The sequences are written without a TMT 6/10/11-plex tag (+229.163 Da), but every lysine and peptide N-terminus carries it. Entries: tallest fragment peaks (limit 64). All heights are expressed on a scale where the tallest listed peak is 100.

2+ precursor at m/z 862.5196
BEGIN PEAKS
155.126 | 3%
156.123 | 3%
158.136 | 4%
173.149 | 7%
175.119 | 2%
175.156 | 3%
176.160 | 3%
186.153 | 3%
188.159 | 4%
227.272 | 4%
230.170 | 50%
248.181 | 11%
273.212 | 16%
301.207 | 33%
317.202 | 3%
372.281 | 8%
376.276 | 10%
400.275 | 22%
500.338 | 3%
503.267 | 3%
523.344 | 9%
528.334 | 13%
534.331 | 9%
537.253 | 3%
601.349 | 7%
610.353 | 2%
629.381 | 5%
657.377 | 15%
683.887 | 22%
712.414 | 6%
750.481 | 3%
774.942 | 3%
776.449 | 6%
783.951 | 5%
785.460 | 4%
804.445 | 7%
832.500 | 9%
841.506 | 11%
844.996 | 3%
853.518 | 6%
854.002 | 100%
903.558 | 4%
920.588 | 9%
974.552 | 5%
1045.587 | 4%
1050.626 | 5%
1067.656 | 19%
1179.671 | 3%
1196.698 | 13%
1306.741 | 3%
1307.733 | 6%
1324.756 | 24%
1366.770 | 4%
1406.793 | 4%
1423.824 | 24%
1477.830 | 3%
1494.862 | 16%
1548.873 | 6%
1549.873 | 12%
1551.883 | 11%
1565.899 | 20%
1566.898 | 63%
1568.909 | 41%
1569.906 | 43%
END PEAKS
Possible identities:
1. AVQEFGLARFK: 0.99
Formula: C75[13C]8H132N18[15N]2O19 | Mass error: +3.5 ppm | Share of listed intensity explained: 58% | Bonds covered: 9 of 10 | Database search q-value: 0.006 | Neutral mass: 1723.025 Da
Explained peaks:
230.170 tag ion
273.212 a1
301.207 b1
372.281 a2
376.276 y1
400.275 b2
500.338 a3
523.344 y2
528.334 b3
534.331 y7++
601.349 b9++
629.381 a4
657.377 b4
712.414 y10++
750.481 y4
776.449 a5
804.445 b5
853.518 parent-H2O++
854.002 parent-NH3++
903.558 y6-NH3
920.588 y6
974.552 b7
1045.587 b8
1050.626 y7-NH3
1067.656 y7
1179.671 y8-NH3
1196.698 y8
1306.741 y9-H2O
1307.733 y9-NH3
1324.756 y9
1406.793 y10-NH3
1423.824 y10

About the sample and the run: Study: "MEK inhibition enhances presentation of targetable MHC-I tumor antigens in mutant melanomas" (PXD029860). In terms of species, the sample is from Homo sapiens. The sample was digested using trypsin. Instrument: Orbitrap Exploris 480; fragmentation: HCD.